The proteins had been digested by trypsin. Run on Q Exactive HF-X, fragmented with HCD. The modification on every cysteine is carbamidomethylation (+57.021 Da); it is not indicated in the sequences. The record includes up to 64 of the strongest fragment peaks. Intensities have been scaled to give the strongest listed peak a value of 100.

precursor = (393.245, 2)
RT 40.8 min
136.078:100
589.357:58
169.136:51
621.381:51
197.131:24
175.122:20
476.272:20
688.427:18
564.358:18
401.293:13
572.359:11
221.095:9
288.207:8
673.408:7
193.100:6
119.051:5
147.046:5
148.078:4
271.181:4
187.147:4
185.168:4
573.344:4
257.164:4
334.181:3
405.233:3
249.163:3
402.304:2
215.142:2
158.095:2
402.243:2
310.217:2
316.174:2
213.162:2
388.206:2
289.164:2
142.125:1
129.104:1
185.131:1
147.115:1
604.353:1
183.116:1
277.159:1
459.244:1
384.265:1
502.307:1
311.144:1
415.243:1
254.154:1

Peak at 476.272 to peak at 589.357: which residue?
The gap is 113.085, which matches leucine or isoleucine (L/I), residue mass 113.084.

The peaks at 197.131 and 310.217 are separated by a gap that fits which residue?
The observed gap, 113.086, agrees with the residue mass of leucine or isoleucine (L/I), 113.084.

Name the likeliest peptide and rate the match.
PVIAMVR [almost certain, 98%]

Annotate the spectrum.
y5 at 589.357, a2 at 169.136, b2 at 197.131, y1 at 175.122, y4 at 476.272, y6 at 688.427, int. VI-CO at 185.168, y2-NH3 at 257.164, y3 at 405.233, y1-NH3 at 158.095, b3 at 310.217, int. IAM at 316.174, int. VI at 213.162, y3-NH3 at 388.206, int. IA at 185.131, y4-NH3 at 459.244, int. VIAM at 415.243

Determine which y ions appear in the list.
y1, y3, y4, y5 and y6.

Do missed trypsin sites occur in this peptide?
Missed cleavages: none.